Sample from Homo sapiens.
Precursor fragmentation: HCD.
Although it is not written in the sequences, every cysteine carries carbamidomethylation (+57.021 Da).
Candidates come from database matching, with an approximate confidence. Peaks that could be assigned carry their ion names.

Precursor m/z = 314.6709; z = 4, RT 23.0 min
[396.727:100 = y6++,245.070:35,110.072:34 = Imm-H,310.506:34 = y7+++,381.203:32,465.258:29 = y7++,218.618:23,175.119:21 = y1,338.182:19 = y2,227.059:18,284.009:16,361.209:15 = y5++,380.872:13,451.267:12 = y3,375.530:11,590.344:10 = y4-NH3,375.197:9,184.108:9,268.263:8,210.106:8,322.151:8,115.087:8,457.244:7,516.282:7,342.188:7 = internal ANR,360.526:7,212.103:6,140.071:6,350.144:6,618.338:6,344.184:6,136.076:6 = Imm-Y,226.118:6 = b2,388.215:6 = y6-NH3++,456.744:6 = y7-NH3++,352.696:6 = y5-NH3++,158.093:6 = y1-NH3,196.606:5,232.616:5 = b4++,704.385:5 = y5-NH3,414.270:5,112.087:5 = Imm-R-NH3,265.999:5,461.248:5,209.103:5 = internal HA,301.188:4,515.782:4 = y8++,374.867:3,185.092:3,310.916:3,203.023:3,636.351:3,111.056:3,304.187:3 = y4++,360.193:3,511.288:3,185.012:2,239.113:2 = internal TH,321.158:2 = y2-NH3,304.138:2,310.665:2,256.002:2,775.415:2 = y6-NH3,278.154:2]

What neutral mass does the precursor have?
A neutral mass of 1254.654 Da follows from (m/z − 1.00728) × 4.

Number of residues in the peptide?
The peptide has 10 residues.

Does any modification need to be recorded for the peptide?
None.

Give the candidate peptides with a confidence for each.
PQTHANRIYR [99%]

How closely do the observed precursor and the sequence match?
-2.9 ppm, based on a calculated m/z of 314.6718.